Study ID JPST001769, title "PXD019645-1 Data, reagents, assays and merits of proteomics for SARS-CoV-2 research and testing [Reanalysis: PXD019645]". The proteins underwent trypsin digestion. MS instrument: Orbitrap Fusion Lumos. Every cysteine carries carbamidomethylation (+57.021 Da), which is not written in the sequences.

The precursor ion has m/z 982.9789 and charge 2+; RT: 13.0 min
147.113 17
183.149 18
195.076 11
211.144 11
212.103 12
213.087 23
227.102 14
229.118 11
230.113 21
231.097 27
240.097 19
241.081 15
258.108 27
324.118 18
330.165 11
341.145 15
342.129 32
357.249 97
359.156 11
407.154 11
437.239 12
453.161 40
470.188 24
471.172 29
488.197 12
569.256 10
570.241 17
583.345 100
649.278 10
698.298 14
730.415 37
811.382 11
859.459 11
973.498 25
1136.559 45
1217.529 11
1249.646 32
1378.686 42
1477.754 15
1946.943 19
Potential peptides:
- QETEVELYNEFPEPIK | almost certain
PTMs: none | Calculated mass: 1963.9415 Da | Matched intensity: 88% | Cleavages seen: 12 of 15 | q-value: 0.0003 | Residues whose order the peaks leave open: Q1-E2, P12-E13, P14-I15
Assigned peaks:
147.11	y1
183.15	int. PI-CO
211.14	int. PI
213.09	int. ET-H2O
227.10	int. PE
229.12	int. EV
230.11	a2
231.10	int. ET
240.10	b2-H2O
241.08	b2-NH3
258.11	b2
330.17	int. TEV
341.15	b3-H2O
342.13	b3-NH3
357.25	y3
359.16	b3
407.15	int. YNE
437.24	int. PEPI
470.19	b4-H2O
471.17	b4-NH3
488.20	b4
569.26	b5-H2O
570.24	b5-NH3
583.35	y5
698.30	b6-H2O
730.42	y6
811.38	b7-H2O
859.46	y7
973.50	y8
1136.56	y9
1217.53	b10-H2O
1249.65	y10
1378.69	y11
1477.75	y12